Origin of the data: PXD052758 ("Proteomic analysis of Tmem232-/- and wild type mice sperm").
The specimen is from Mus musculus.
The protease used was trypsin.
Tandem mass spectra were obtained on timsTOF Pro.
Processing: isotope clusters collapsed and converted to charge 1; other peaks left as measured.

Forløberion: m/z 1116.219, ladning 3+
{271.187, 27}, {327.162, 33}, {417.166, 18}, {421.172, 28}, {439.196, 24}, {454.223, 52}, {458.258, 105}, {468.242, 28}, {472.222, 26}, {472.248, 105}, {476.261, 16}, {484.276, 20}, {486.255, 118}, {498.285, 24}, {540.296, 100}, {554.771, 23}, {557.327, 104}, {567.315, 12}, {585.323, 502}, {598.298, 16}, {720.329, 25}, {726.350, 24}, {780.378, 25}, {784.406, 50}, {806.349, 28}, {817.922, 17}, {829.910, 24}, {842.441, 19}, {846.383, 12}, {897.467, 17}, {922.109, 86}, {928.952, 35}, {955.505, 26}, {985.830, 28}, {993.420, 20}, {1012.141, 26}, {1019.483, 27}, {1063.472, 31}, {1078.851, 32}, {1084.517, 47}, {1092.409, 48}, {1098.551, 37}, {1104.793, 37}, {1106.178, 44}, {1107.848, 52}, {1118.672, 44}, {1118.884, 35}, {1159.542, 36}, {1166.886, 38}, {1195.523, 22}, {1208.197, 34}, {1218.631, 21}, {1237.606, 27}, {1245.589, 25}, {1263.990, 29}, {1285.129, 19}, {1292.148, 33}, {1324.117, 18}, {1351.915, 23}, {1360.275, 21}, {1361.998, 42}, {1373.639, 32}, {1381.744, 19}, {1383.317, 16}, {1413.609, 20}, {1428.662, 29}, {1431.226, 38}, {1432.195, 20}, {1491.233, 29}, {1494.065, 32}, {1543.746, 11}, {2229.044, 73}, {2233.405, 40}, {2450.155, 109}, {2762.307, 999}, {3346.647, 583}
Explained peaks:
439.196  y8-17^2
458.258  a5
468.242  b5-18
486.255  b5
557.327  a6
567.315  b6-18
585.323  b6
897.467  b9
928.952  b19^2
1195.523  y11
1324.117  y26-18^2
1491.233  b30-17^2
2450.155  y24
2762.307  y27
Top hit: LSDGLVPSQGNIEHPTGGPPVVTAEDTSLEDSK
Assignment confidence: low, 60%
Could also be: other (low, 40%)